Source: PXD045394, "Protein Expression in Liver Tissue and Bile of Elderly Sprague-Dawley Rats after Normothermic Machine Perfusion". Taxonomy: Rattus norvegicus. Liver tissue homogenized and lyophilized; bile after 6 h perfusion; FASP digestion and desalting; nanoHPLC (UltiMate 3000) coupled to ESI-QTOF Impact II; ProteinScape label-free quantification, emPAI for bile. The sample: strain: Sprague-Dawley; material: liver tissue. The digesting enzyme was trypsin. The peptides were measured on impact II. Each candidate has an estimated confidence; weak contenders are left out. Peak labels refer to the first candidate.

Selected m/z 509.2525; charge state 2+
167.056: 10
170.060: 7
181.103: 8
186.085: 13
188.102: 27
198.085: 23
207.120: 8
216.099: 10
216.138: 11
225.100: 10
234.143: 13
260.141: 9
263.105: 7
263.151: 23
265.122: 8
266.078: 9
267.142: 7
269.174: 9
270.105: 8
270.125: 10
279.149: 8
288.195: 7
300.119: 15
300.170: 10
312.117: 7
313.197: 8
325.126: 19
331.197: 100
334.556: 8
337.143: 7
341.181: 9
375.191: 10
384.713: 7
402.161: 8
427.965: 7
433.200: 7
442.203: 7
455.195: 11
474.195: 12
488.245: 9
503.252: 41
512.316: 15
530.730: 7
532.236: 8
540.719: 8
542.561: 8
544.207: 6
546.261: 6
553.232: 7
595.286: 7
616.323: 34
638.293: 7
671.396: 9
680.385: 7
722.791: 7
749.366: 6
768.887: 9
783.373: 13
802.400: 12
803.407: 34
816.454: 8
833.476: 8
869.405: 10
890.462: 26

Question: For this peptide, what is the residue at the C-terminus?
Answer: Lysine (K)

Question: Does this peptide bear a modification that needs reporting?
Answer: Nope.

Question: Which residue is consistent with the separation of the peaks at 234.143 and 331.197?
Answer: A residue mass of 97.053, that of proline (P), matches the observed gap of 97.054.

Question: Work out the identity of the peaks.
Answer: 234.143 y2 +SK | 331.197 y3 +P | 503.252 y5 +GD | 616.323 y6 +L | 802.400 y7 +W | 216.099 b2 +NT | 216.138 y2-H2O | 198.085 b2-H2O | 188.102 a2 | 270.105 internal-GDP | 300.119 internal-DPS

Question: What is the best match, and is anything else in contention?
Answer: NTWLGDPSK (0.98)